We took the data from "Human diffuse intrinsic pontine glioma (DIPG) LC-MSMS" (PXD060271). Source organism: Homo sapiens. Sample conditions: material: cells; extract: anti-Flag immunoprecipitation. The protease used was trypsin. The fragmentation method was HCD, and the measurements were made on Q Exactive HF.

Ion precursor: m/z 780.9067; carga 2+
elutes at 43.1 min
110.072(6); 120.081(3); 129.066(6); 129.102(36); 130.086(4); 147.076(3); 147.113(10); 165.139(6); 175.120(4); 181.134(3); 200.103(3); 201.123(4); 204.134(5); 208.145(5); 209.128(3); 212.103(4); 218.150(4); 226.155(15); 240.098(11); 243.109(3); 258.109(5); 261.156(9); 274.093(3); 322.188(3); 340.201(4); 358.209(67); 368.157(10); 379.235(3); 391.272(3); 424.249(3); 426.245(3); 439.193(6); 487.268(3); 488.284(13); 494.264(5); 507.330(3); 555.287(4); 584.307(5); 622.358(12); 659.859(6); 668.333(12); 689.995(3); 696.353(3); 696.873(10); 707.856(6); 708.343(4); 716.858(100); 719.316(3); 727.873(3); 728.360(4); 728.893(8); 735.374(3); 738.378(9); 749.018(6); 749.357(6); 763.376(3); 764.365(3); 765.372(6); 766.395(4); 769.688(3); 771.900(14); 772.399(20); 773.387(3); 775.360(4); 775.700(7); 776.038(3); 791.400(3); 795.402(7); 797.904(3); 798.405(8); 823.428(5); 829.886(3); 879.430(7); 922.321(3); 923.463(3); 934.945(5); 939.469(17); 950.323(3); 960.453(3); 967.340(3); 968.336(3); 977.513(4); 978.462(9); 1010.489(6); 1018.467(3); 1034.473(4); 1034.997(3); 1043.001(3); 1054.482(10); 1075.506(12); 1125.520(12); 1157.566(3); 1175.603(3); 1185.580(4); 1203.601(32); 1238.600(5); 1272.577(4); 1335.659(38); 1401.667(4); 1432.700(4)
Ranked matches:
#1 KPPLADGSGPGPEPGGK | 0.99
PTMs: none; Calculated mass: 1559.7944 Da; Mass error: +2.9 ppm; Cleavages seen: 13 of 16; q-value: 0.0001; Species: Homo sapiens; Precursor neutral mass: 1559.799 Da; Residues the ladder does not order: G7-S8, P10-G11, P12-E13
Explained peaks: y16++ (716.858); y4 (358.209); y15 (1335.659); y1-H2O (129.102); b13 (1203.601); prec-NH3++ (772.399); b2 (226.155); prec-H2O++ (771.900); y15++ (668.333); y13 (1125.520); b6 (622.358); y12 (1054.482); y1 (147.113); y8 (738.378); y3 (261.156); y9 (795.402); b16++ (707.856); b2-H2O (208.145); y2 (204.134); b9 (823.428); y14 (1238.600); int. PPLAD (494.264); y6 (584.307); y16 (1432.700); b11 (977.513); int. GPG (212.103); y16-NH3++ (708.343); b13-H2O (1185.580); y1-NH3 (130.086); y4-H2O (340.201); b2-NH3 (209.128); b5 (507.330); a13 (1175.603); int. PPLA (379.235)